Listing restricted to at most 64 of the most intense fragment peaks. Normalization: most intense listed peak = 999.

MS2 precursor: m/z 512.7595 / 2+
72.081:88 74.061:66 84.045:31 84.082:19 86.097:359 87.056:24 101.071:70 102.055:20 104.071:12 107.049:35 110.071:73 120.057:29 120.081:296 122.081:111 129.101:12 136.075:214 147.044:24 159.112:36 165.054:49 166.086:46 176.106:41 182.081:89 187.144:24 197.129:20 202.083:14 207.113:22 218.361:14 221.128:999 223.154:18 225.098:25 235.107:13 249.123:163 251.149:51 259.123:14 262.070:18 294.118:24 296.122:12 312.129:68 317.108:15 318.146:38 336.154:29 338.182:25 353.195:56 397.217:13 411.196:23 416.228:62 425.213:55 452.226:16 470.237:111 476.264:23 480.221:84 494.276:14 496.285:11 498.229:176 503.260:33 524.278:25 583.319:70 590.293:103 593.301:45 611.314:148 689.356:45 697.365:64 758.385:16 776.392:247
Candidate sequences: {"TFSVSSHLF": 0.99}
Monoisotopic mass: 1023.5025 Da | Error: +1.9 ppm | Share of listed intensity explained: 62% | Bonds covered: 6 of 8 | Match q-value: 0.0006 | From protein: Zinc finger protein 697 (ZNF697, Q5TEC3)
Fragment annotation: 72.081 is V immonium; 74.061 is a1; 86.097 is L/I immonium; 110.071 is H immonium; 120.081 is F immonium; 166.086 is y1; 207.113 is int FS-CO; 221.128 is a2; 223.154 is int HL-CO; 225.098 is int SH; 235.107 is int FS; 249.123 is b2; 251.149 is int HL; 294.118 is int SSH-H2O; 312.129 is int SSH; 318.146 is b3-H2O; 336.154 is b3; 338.182 is int SHL; 411.196 is int VSSH; 416.228 is y3; 425.213 is int SSHL; 503.260 is y4; 590.293 is y5; 689.356 is y6; 758.385 is y7-H2O; 776.392 is y7

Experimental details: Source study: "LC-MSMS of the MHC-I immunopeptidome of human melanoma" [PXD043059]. In terms of species, the sample is from Homo sapiens. Recorded for this sample: extract: MHC class I immunoprecipitated peptides. Take into account that no protease digestion was applied to these peptides. Instrument: orbitrap.